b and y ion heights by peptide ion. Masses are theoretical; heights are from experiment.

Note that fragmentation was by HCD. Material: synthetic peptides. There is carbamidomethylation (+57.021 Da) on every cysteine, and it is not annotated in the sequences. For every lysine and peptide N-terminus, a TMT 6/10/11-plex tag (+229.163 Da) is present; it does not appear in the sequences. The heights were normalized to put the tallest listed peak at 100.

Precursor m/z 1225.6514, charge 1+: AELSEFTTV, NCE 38
219.1339;2 [y2],
301.2073;32 [b1],
430.2499;100 [b2],
543.3340;39 [b3],
630.3660;41 [b4],
759.4086;51 [b5],
906.4770;18 [b6],
1007.5247;5 [b7],
1108.5724;2 [b8]

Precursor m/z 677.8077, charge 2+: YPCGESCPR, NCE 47
175.1190;82 [y1],
272.1717;90 [y2],
393.2336;100 [b1],
432.2024;18 [y3],
490.2863;10 [b2],
519.2344;72 [y4],
650.3170;18 [b3],
705.2985;35 [y6],
707.3384;18 [b4],
836.3810;40 [b5],
865.3291;35 [y7],
962.3818;82 [y8]

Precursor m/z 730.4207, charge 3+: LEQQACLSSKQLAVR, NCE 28
175.1190;100 [y1],
274.1874;5 [y2],
343.2543;48 [b1],
345.2245;12 [y3],
458.3085;13 [y4],
472.2969;68 [b2],
515.8322;10 [y7^2],
559.3481;15 [y8^2],
586.3671;12 [y5],
600.3555;39 [b3],
615.8902;10 [y9^2],
695.9055;15 [y10^2],
728.4140;44 [b4],
795.4534;18 [y12^2],
799.4511;39 [b5],
802.4475;21 [b10^2],
859.4827;37 [y13^2],
866.4768;42 [b11^2],
923.0189;31 [b12^2],
924.0040;57 [y14^2],
958.5374;41 [b13^2],
959.4818;33 [b6],
1008.0716;65 [b14^2],
1030.6571;13 [y7],
1072.5658;14 [b7],
1117.6891;31 [y8],
1159.5979;8 [b8],
1230.7732;15 [y9],
1390.8038;19 [y10],
1461.8409;17 [y11],
1589.8995;5 [y12]

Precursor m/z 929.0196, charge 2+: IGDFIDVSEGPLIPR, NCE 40
175.1190;20 [y1],
272.1717;48 [y2],
343.2543;27 [b1],
385.2558;8 [y3],
400.2757;11 [b2],
498.3398;1 [y4],
515.3027;100 [b3],
595.3926;10 [y5],
652.4141;63 [y6],
662.3711;32 [b4],
775.4551;16 [b5],
781.4567;4 [y7],
868.4887;9 [y8],
890.4821;69 [b6],
967.5571;51 [y9],
989.5505;14 [b7],
1076.5825;8 [b8],
1082.5841;8 [y10],
1195.6681;4 [y11],
1205.6251;7 [b9],
1262.6466;16 [b10],
1342.7366;17 [y12],
1457.7634;2 [y13],
1472.7834;1 [b12],
1514.7849;7 [y14],
1682.9203;2 [b14]

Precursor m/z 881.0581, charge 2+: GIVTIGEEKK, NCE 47
287.1917;100 [b1],
376.2757;33 [y1],
400.2757;86 [b2],
499.3441;51 [b3],
600.3918;42 [b4],
713.4759;6 [b5],
733.5336;12 [y2],
770.4974;7 [b6],
862.5762;5 [y3],
899.5400;4 [b7],
1048.6403;10 [y5],
1161.7244;4 [y6]

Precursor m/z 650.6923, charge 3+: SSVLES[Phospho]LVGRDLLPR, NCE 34
175.1190;42 [y1],
272.1717;39 [y2],
317.2022;12 [b1],
385.2558;13 [y3],
404.2343;8 [b2],
413.7483;59 [y7^2],
463.2825;22 [y8^2],
498.3398;100 [y4],
503.3027;29 [b3],
519.8246;80 [y9^2],
613.3668;31 [y5],
616.3867;23 [b4],
669.3550;7 [b10^2],
726.8685;17 [b11^2],
745.4293;15 [b5]